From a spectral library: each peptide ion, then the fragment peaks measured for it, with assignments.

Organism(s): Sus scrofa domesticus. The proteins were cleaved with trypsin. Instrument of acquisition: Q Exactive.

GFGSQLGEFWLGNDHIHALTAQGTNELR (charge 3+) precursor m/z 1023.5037
- 101.071[38] "imm Q"
- 110.072[51] "imm H"
- 120.081[100] "imm F"
- 129.102[57]
- 136.075[57]
- 138.055[29]
- 145.061[18] "int(GS)"
- 159.091[22] "imm W"
- 175.119[53] "y1"
- 177.102[43] "a2"
- 204.087[17]
- 205.097[38] "b2"
- 216.098[29] "int(SQ)"
- 255.109[16]
- 262.119[20] "b3"
- 288.203[37] "y2"
- 349.149[16] "b4"
- 442.171[22]
- 537.241[19]
- 689.357[26] "y6"
- 780.914[22] "y14++"
- 817.413[27] "y7"
- 888.461[40] "y8"
- 923.957[49] "y17++"
- 980.502[49] "y18++"
- 989.501[50] "y9"
- 1073.550[31] "y19++"
- 1074.515[17]
- 1102.588[48] "y10"
- 1147.080[45] "y20++"
- 1169.541[20]
- 1173.621[66] "y11"
- 1193.639[16]
- 1231.609[24] "y22-NH3++"
- 1232.078[17]
- 1240.115[72] "y22++"
- 1296.636[27] "y23++"
- 1310.682[92] "y12"
- 1423.760[25] "y13"
- 1560.826[18] "y14"
Estimated confidence: 99%